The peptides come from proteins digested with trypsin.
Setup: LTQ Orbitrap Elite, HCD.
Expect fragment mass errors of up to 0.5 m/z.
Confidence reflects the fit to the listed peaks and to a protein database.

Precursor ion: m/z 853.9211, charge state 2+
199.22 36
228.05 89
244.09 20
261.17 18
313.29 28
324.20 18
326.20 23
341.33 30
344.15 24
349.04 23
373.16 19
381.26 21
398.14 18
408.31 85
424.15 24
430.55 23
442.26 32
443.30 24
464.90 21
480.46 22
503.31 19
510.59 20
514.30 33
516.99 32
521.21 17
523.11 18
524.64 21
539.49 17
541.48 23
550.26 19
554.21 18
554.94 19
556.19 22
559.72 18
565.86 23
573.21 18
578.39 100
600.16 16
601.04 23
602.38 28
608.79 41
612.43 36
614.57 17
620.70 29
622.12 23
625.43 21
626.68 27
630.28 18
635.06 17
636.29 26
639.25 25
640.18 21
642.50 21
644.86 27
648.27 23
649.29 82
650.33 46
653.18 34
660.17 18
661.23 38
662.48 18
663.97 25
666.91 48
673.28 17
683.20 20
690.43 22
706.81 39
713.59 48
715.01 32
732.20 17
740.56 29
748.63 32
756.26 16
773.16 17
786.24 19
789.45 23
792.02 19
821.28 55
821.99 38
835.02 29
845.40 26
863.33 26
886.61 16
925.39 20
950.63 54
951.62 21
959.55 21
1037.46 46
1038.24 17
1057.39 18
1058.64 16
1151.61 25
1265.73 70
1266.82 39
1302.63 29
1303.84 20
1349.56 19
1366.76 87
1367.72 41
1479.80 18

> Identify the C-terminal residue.
Lysine (K).

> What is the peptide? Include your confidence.
1. AGVLTNNSSDVAGIM[+15.9949]NK | 99%

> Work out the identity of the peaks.
y2 = 261.17; y3 = 408.31; y4 = 521.21; y5 = 578.39; y6 = 649.29; y7 = 748.63; y9 = 950.63; y10 = 1037.46; y11 = 1151.61; y12 = 1265.73; y13 = 1366.76; y14 = 1479.80; b3 = 228.05; b4 = 341.33; b5 = 442.26; b10 = 959.55; y4-H2O = 503.31; b6-NH3 = 539.49; a4 = 313.29; a7 = 642.50; b8-NH3 or y14^2+ = 740.56; y9 13C = 951.62; y12 13C = 1266.82; y13 13C = 1367.72

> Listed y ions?
y2, y3, y4, y5, y6, y7, y9, y10, y11, y12, y13 and y14.

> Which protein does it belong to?
Homocysteine S-methyltransferase (Ccel_1861, B8I366, Ruminiclostridium cellulolyticum), residues 404 to 420.